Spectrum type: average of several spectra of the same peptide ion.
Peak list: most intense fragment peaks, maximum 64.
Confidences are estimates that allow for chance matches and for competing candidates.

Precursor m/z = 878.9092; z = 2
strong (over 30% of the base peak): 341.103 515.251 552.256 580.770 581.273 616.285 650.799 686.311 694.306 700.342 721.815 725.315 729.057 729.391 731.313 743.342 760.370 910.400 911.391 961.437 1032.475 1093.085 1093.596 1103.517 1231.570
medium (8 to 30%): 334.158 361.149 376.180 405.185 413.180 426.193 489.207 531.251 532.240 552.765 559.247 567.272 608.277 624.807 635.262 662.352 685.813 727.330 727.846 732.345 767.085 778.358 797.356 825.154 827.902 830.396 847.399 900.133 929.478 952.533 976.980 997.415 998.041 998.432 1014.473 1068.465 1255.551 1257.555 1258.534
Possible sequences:
  WFAGNLASGGAAGAC(+57.02)SLF [99%]
Mods: carbamidomethylation on C15 | Calculated mass: 1755.8039 Da
Marked peaks: 725.315 y7, 910.400 y10, 997.415 y11, 1068.465 y12, 334.158 b2, 405.185 b3, 760.370 b7, 847.399 b8, 961.437 b10, 1032.475 b11, 1103.517 b12, 1231.570 b14, 778.358 y8-H2O, 743.342 b7-NH3, 1014.473 b11-H2O, 361.149 internal-C(+57.02)SL, 911.391 y10 isotope, 998.432 y11 isotope

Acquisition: Organism: Zea mays. The data were collected using CID fragmentation.